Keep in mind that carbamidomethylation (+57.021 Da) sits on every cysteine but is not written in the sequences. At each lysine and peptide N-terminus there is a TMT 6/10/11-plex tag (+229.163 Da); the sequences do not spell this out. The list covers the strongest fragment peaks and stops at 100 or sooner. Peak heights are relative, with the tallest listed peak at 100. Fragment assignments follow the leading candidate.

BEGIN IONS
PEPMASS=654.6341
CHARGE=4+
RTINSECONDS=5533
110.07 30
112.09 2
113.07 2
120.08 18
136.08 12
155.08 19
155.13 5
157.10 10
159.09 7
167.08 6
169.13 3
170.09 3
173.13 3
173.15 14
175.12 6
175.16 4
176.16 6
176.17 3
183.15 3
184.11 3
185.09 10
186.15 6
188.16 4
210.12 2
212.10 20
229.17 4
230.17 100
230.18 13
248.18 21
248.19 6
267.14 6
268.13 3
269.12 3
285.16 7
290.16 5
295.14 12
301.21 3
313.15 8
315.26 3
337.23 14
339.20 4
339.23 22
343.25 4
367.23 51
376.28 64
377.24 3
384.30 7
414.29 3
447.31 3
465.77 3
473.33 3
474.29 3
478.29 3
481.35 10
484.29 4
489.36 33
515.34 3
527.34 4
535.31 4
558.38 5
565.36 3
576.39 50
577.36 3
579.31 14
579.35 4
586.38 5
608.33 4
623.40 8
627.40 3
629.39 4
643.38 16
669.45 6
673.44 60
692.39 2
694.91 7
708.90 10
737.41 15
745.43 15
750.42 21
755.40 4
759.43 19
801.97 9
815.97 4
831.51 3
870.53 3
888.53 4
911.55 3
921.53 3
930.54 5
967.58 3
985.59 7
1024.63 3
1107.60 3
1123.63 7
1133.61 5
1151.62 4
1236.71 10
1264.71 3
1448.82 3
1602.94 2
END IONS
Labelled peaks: 376.28 is y1 +K, 489.36 is y2 +L, 576.39 is y3 +S, 673.44 is y4 +P, 337.23 is y4^2+, 831.51 is y6 +GT, 888.53 is y7 +G, 985.59 is y8 +P, 367.23 is b1 +H, 579.31 is b3 +PD, 290.16 is b3^2+, 692.39 is b4 +L, 474.29 is b6^2+ +VR, 579.35 is b8^2+ +PL, 643.38 is b9^2+ +Q, 708.90 is b10^2+ +M, 759.43 is b11^2+ +T, 815.97 is b12^2+ +I, 558.38 is y3-18, 870.53 is y7-18, 967.58 is y8-18, 484.29 is y8-18^2+, 930.54 is b6-17, 465.77 is b6-17^2+, 339.23 is a1, 155.08 is internal-PG, 157.10 is internal-PS-28, 167.08 is internal-PS-18, 185.09 is internal-PS, 212.10 is internal-PGG, 313.15 is internal-PGGT, 339.20 is internal-PLQ, 110.07 is Imm-H, 112.09 is Imm-R-17, 230.17 is cleaved tag
Leading candidate: HPDLVRPLQMTIPGGTPSLK, confident
Calculated mass: 2614.5035 Da
Precursor error: +1.5 ppm
Source protein: Constitutive coactivator of peroxisome proliferator-activated receptor gamma (FAM120B, Q96EK7)
Position in protein: 660-679
Organism: Homo sapiens
Neutral mass: 2614.507 Da

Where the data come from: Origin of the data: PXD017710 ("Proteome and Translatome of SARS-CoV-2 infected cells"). The sample under study is from Homo sapiens. The digesting enzyme was trypsin. Acquisition details: instrument Q Exactive HF, fragmentation HCD.